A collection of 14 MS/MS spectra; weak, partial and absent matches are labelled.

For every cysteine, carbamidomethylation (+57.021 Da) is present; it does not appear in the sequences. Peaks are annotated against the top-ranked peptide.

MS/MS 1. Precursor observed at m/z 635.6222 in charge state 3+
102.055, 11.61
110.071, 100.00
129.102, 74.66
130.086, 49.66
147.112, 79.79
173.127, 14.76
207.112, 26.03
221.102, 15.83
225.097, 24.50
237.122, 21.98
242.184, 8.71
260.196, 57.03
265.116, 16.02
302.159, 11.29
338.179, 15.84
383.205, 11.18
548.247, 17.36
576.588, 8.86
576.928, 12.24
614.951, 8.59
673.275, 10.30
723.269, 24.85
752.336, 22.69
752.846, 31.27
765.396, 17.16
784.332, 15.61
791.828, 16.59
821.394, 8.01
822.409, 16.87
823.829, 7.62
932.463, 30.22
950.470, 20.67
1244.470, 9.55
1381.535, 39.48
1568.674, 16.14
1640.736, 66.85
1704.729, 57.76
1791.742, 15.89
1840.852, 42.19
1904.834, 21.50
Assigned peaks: none made
Candidate: unassigned

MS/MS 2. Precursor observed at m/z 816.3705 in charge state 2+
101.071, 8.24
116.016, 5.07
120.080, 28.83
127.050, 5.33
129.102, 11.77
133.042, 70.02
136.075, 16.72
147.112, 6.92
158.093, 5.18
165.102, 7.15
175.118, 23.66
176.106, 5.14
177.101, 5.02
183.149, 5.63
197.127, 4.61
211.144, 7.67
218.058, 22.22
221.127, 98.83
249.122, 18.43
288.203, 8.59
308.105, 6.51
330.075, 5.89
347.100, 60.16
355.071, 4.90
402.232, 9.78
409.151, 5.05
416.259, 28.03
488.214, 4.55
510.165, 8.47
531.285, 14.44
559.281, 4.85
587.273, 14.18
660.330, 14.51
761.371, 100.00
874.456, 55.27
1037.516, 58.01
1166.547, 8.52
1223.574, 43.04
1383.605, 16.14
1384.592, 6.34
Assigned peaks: none made
Candidate: none found

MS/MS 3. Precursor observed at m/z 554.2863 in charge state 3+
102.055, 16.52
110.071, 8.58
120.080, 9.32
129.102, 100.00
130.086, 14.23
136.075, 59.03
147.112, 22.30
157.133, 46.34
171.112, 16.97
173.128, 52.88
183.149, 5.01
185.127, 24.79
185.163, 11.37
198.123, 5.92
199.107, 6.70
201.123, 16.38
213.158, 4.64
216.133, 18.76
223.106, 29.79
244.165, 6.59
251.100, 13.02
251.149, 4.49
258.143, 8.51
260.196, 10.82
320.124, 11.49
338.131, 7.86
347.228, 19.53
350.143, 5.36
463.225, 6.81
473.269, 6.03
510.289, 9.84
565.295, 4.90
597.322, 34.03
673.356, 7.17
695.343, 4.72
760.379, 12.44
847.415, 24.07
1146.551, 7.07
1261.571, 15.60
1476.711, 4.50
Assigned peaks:
y1	147.112
y2	260.196
y3	347.228
y4	510.289
y5	597.322
y6	760.379
y7	847.415
y10	1146.551
y12++	695.343
y13	1476.711
b2	185.127
b5++	258.143
y1-H2O	129.102
y1-NH3	130.086
a2	157.133
a3	244.165
int. GL	171.112
int. SL-CO	173.128
int. SK-H2O	198.123
int. SL	201.123
int. SK	216.133
int. SY-CO	223.106
int. SY	251.100
int. SYS-H2O	320.124
int. SYS	338.131
immonium E	102.055
immonium Y	136.075
Candidate: IASKN(deam)GLESYSYSLK, high

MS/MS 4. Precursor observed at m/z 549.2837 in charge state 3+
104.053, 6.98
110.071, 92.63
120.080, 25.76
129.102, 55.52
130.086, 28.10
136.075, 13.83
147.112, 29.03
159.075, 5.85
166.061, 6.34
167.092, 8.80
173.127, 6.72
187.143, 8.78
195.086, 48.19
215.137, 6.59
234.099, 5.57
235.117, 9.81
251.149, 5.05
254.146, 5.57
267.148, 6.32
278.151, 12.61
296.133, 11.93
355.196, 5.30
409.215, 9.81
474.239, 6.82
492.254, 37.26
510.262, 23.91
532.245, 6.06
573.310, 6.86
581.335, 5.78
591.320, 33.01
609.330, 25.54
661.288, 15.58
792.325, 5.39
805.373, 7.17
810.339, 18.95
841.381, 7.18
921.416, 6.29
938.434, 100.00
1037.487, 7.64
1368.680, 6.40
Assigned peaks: none made
Candidate: no confident match

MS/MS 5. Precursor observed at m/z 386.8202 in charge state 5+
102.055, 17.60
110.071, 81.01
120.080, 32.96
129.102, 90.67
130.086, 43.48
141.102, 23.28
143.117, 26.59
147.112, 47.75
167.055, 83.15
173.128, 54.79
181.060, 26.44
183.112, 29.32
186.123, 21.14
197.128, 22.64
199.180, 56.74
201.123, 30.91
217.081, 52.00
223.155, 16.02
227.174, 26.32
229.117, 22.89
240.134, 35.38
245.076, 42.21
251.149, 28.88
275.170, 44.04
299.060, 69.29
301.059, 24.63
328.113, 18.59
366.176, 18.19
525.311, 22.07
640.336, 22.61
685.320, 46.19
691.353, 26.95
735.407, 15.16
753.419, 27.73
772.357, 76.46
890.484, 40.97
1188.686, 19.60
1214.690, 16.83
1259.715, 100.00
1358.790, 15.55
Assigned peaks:
y1	147.112
y3	275.170
y5	525.311
y6	640.336
y7	753.419
y8	890.484
b2	227.174
y1-H2O	129.102
y1-NH3	130.086
y2-NH3	201.123
y7-H2O	735.407
a2	199.180
int. HLD	366.176
immonium E	102.055
immonium H	110.071
Candidate: ILDEEVARLHLDHLGAK via the M+1 peak, fairly high

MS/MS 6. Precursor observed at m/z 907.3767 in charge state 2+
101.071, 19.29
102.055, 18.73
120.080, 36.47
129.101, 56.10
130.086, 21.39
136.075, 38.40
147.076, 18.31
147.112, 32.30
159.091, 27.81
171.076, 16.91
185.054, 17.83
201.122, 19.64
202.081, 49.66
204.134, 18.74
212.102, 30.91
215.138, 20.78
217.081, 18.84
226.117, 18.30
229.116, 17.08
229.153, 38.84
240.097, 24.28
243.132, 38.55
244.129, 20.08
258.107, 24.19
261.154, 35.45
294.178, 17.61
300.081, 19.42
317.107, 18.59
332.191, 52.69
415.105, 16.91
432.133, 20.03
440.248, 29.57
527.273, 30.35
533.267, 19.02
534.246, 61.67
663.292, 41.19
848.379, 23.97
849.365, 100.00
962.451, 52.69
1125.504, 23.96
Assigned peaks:
y1	147.112
y2	204.134
y3	261.154
y4	332.191
y6	534.246
y7	663.292
y8	849.365
y9	962.451
y10	1125.504
b2	202.081
b3	317.107
b4	432.133
y1-H2O	129.101
y1-NH3	130.086
y3-NH3	244.129
b2-NH3	185.054
b3-NH3	300.081
b4-NH3	415.105
int. ES	217.081
int. EQ-H2O	240.097
int. EQ	258.107
immonium Q	101.071
immonium E	102.055
immonium Y	136.075
immonium W	159.091
Candidate: SNDDEQYIWESN(deam)AGGK, high

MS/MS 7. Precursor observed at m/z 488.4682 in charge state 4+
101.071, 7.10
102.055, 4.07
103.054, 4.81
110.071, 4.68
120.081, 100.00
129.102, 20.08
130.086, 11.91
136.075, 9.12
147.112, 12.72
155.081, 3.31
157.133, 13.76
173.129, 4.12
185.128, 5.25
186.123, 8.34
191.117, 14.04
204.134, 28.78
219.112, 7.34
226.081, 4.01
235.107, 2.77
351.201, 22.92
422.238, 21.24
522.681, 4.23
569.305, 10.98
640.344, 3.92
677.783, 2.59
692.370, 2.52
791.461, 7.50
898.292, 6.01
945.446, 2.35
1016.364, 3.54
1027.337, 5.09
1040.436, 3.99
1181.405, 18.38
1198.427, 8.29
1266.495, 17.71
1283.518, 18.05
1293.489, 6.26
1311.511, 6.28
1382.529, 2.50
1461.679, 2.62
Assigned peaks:
y1	147.112
y2	204.134
y3	351.201
y4	422.238
y5	569.305
y6	640.344
b11	1198.427
b12	1311.511
y1-H2O	129.102
y1-NH3	130.086
y2-H2O	186.123
b2-H2O	226.081
b9-NH3	1027.337
b11-NH3	1181.405
a1	101.071
a12	1283.518
int. PG	155.081
int. LA-CO	157.133
int. LA	185.128
int. FA-CO	191.117
int. FA	219.112
immonium E	102.055
immonium F	120.081
Candidate: QDFAEATNEPGLAFAFGK + a calcium ion in place of two protons (+37.947 Da) (site open), low

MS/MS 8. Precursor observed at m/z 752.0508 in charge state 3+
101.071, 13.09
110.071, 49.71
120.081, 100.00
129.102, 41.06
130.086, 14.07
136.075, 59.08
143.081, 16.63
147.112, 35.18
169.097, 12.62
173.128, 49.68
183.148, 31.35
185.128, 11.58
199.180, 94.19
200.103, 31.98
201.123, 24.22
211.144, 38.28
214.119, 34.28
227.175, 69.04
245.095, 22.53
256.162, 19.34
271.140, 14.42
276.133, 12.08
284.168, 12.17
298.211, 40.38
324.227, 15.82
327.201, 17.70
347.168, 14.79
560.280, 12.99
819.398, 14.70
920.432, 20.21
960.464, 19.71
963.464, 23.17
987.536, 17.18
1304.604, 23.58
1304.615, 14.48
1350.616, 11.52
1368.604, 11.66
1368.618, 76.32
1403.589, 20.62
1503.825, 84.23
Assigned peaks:
y1	147.112
y2	284.168
y7	819.398
y12	1368.618
b2	227.175
b3	298.211
y1-H2O	129.102
y1-NH3	130.086
y12-CH4SO	1304.615
y12-H2O	1350.616
a2	199.180
int. AA	143.081
int. LA	185.128
int. AQ	200.103
int. AAA	214.119
int. PM(ox)	245.095
int. LAA	256.162
int. AAQ	271.140
int. QF	276.133
int. LAAA	327.201
int. AQF	347.168
immonium Q	101.071
immonium H	110.071
immonium F	120.081
Candidate: LLAAAAQFVPM(ox)GFTTATDFHK via the M+1 peak, fairly high

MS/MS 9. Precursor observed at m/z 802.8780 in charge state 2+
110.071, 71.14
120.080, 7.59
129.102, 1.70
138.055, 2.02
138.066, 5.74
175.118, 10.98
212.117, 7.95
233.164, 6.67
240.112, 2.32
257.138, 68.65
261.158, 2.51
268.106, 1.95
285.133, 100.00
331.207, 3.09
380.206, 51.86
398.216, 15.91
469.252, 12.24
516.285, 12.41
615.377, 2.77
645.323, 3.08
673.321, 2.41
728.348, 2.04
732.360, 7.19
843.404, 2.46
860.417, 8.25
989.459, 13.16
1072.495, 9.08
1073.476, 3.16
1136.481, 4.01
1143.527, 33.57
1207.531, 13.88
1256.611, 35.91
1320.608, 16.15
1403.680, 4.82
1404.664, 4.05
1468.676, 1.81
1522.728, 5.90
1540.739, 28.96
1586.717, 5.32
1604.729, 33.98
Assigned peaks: none made
Candidate: no reliable match

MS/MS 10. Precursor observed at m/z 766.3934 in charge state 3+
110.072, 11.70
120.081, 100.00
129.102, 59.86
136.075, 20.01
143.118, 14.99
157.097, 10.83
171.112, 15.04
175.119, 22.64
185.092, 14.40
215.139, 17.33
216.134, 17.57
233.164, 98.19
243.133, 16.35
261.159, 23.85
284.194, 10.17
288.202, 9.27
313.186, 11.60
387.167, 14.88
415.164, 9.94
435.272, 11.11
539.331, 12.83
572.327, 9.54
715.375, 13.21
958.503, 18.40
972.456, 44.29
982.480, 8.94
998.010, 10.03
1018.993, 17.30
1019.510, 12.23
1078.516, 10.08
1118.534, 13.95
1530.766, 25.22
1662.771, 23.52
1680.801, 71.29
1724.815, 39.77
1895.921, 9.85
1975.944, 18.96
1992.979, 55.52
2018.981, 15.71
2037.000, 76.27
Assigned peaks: none made
Candidate: none found

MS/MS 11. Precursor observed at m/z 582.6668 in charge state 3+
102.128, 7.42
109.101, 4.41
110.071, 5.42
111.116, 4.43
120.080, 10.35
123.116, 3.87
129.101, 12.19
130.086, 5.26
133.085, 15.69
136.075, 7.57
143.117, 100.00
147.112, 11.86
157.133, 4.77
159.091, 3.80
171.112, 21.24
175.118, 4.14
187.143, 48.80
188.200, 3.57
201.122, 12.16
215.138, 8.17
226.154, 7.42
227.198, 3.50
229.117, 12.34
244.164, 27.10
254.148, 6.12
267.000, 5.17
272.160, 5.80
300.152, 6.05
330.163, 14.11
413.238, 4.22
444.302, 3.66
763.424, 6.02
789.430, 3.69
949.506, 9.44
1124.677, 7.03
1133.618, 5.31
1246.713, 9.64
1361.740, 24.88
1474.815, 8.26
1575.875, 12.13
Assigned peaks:
y1	147.112
y2	244.164
y6	763.424
y7	949.506
y9	1133.618
y10	1246.713
y11	1361.740
y12	1474.815
y13	1575.875
b2	171.112
b3	272.160
y1-H2O	129.101
y1-NH3	130.086
y2-H2O	226.154
b3-H2O	254.148
a2	143.117
int. IT-CO	187.143
int. ID-CO	201.122
int. IT	215.138
int. ID	229.117
int. DIA	300.152
int. TID	330.163
int. IDIA	413.238
immonium F	120.080
immonium W	159.091
Candidate: GITIDIALWKFE(me)TPK, medium; alternatively GITIDIALWK(me)FETPK, very low
The peaks do not settle the modification site.

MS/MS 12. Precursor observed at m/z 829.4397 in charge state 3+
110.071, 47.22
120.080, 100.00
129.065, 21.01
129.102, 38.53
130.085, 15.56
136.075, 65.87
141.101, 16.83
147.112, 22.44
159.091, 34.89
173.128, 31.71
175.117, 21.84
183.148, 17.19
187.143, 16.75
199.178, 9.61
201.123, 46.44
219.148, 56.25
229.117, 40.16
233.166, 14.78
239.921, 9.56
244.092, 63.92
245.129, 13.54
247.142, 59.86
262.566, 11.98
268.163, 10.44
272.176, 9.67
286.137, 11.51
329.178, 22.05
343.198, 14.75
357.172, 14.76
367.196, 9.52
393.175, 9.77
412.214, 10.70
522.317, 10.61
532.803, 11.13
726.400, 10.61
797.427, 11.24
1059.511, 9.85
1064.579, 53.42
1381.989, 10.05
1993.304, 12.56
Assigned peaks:
y1	175.117
y4	522.317
y6	726.400
y7	797.427
y10	1064.579
y10++	532.803
b2	129.065
b3	244.092
b4	357.172
a4	329.178
int. LPG	268.163
int. GDL	286.137
immonium H	110.071
immonium F	120.080
Candidate: AGDLMIIDDHLNLPGLAGFHPLR via the M+1 peak, fairly high

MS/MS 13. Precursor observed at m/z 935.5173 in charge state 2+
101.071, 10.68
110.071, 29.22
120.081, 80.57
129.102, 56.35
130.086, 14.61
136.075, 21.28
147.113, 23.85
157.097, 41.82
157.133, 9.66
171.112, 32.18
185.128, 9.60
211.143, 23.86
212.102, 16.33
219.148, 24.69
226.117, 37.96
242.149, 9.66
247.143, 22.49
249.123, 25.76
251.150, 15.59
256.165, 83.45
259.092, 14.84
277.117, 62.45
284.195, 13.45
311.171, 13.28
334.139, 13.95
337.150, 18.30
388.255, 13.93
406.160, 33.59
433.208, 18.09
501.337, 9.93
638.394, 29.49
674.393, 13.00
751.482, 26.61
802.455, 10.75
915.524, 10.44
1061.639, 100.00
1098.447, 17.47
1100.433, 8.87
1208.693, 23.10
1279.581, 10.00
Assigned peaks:
y1	147.113
y3	388.255
y4	501.337
y5	638.394
y6	751.482
y9	1061.639
y10	1208.693
b2	157.097
b3	256.165
y1-NH3	130.086
a2	129.102
int. PN	212.102
int. VF-CO	219.148
int. LQ	242.149
int. VF	247.143
int. FE-CO	249.123
int. LH	251.150
int. EE	259.092
int. FE	277.117
int. PNV	311.171
int. FEE	406.160
int. PNVLHL	674.393
immonium Q	101.071
immonium H	110.071
immonium F	120.081
Candidate: GVVFEEFPNVLHLQLK via the M+1 peak, high

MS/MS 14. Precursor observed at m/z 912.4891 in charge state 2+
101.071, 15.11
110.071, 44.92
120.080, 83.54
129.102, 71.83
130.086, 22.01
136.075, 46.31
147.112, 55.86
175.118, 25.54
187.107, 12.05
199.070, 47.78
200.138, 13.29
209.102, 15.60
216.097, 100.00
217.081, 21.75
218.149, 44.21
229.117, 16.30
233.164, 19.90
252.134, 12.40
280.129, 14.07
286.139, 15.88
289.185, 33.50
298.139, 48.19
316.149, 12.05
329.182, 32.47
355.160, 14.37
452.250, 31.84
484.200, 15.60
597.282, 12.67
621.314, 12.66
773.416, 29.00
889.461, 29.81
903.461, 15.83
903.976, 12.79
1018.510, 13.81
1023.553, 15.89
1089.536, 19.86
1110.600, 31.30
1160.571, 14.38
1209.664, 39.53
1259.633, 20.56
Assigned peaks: none made
Candidate: unassigned

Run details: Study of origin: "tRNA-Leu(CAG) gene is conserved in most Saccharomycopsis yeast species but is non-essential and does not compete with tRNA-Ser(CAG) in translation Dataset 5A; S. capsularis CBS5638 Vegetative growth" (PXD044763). organism=Saccharomycopsis capsularis. The study asks whether the tRNA-Leu(CAG) gene retained in Saccharomycopsis yeasts takes part in translation of CUG codons, which are normally read as serine. This dataset holds proteomics of S. capsularis strain CBS5638 grown vegetatively, with peptide fractions and a whole cell lysate analysed to check whether CUG sites are translated as Ser or Leu. The proteins underwent trypsin digestion. Acquisition was done on Q Exactive. Charge deconvolution was applied to those fragments whose charge was readable.